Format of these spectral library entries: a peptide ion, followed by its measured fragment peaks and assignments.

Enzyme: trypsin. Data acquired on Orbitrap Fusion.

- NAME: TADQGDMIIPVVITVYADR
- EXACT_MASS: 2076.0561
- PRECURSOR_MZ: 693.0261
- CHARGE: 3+
{169.133, 26} <PV-CO internal>,{173.456, 7},{173.462, 6},{175.119, 17} <y1>,
{185.164, 5},{197.128, 34} <PV internal>,{290.147, 5} <y2>,{296.197, 41} <PVV internal>,
{310.213, 5} <IPV internal>,{361.184, 12} <y3>,{409.282, 9} <IPVV internal>,{484.686, 6},
{484.767, 6},{492.319, 7},{522.249, 9},{524.247, 57} <y4>,
{528.217, 5},{566.824, 23} <y10 2+>,{570.216, 7} <b6-H2O>,{588.226, 12} <b6>,
{623.317, 37} <y5>,{651.367, 8},{653.371, 6},{701.258, 15} <b7-H2O>,
{719.268, 27} <b7>,{724.364, 100} <y6>,{739.396, 6},{784.341, 19},
{814.345, 22} <b8-H2O>,{820.424, 5} <y7-NH3>,{832.352, 46} <b8>,{837.447, 71} <y7>,
{927.429, 16} <b9-H2O>,{936.515, 66} <y8>,{938.507, 6},{945.434, 46} <b9>,
{1035.584, 15} <y9>,{1132.636, 94} <y10>,{1141.554, 13} <b11>,{1241.614, 5}
Chance of being right: 99%